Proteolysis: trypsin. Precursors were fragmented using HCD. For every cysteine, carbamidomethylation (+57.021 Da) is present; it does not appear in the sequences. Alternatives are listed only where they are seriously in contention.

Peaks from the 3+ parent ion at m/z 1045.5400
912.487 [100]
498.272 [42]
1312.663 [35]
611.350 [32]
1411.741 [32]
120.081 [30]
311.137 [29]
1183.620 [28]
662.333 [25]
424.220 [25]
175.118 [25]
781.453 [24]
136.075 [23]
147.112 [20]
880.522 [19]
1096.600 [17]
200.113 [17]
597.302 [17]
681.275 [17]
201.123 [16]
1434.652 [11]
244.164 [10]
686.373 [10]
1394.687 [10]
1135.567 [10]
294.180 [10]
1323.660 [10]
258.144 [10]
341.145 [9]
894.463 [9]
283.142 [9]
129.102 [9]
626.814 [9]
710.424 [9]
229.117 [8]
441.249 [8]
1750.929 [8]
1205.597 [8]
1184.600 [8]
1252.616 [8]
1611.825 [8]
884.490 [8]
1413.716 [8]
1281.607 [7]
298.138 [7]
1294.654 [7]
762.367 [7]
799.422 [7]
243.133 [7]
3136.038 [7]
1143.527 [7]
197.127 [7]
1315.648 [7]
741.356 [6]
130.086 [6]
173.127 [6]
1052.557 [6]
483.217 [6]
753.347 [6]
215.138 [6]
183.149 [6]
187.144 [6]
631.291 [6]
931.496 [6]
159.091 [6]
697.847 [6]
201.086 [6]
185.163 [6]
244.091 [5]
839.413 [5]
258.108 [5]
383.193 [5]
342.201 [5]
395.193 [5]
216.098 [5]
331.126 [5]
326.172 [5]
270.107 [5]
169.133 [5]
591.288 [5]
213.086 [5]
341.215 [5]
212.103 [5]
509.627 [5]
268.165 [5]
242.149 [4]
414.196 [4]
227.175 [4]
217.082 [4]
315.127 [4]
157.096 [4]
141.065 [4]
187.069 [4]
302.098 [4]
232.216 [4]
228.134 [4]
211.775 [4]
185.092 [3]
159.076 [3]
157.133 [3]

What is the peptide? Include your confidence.
(+43.01)-RTGPAATTLPDGAAAESLVESSEVAVIGFFK (prob. 0.90)

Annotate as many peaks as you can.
[(120.08, "imm(F)"), (129.10, "y1-H2O"), (130.09, "y1-NH3"), (141.07, "TG-H2O internal"), (147.11, "y1"), (159.08, "TG internal"), (173.13, "SL-CO internal"), (185.09, "PD-CO internal"), (187.14, "TL-CO internal"), (197.13, "TL-H2O internal"), (200.11, "b1"), (201.09, "AE internal"), (201.12, "SL internal"), (213.09, "PD internal"), (215.14, "TL internal"), (217.08, "ES internal"), (229.12, "VE internal"), (244.09, "DGA internal"), (270.11, "PDG internal"), (294.18, "y2"), (315.13, "DGAA internal"), (326.17, "LPD internal"), (341.15, "PDGA internal"), (341.22, "AVIG internal"), (342.20, "LVE internal"), (383.19, "LPDG internal"), (424.22, "y3-NH3"), (441.25, "y3"), (483.22, "PDGAAA internal"), (498.27, "y4"), (591.29, "b12²⁺"), (597.30, "b6"), (611.35, "y5"), (626.81, "b13²⁺"), (662.33, "b14²⁺"), (697.85, "b15²⁺"), (710.42, "y6"), (762.37, "b16²⁺"), (781.45, "y7"), (880.52, "y8"), (884.49, "a9"), (894.46, "b9-H2O"), (912.49, "b9"), (1096.60, "y10"), (1183.62, "y11"), (1252.62, "b13"), (1294.65, "y12-H2O"), (1312.66, "y12"), (1323.66, "b14"), (1394.69, "b15"), (1411.74, "y13"), (1611.83, "y15")]

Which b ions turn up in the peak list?
b1, b6, b9, b12, b13, b14, b15 and b16.